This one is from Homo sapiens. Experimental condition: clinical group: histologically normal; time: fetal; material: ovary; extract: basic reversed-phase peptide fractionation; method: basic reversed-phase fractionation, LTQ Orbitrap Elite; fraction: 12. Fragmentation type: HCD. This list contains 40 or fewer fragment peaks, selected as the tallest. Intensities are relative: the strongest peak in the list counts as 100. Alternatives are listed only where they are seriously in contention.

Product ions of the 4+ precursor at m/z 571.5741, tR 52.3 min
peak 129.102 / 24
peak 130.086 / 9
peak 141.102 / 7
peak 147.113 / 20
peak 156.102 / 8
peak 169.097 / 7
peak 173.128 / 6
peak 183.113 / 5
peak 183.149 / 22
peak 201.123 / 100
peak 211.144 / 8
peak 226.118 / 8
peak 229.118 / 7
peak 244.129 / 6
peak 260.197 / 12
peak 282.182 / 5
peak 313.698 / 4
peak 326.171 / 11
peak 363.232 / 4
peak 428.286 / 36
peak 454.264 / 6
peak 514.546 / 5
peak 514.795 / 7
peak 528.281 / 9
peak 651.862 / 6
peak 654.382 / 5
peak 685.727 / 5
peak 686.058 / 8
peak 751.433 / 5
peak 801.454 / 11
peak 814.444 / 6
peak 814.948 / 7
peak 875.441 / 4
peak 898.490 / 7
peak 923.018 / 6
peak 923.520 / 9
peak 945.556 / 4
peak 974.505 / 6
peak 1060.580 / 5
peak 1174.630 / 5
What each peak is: a2 at 201.123, y4 at 428.286, y1-H2O at 129.102, int IP-CO at 183.149, y1 at 147.113, y2 at 260.197, b3 at 326.171, y14^2+ at 801.454, y1-NH3 at 130.086, y16^2+ iso1 at 923.520, y18^3+ iso1 at 686.058, int IP at 211.144, b2 at 229.118, int PA-CO at 141.102, int PA at 169.097, y18^4+ iso1 at 514.795, int PLDK at 454.264, y11^2+ at 651.862, int DK at 244.129, y16^2+ at 923.018, int PLDKTV at 654.382, y9 at 1060.580, y18^4+ at 514.546, int PAL at 282.182, y18^3+ at 685.727, y8 at 945.556
Likeliest peptide: DIPLDKTVVNKDVFRDPALK [0.99]
Calculated mass: 2282.2634 Da | Share of listed intensity explained: 80% | Cleavages seen: 10 of 19 | Protein: Large ribosomal subunit protein eL27 (RPL27, P61353) | Position in protein: 88-107 | Precursor neutral mass: 2282.267 Da | Residues whose order the peaks leave open: D1-I2, D5-K6, T7-V9, N10-K11, V13-D16, P17-A18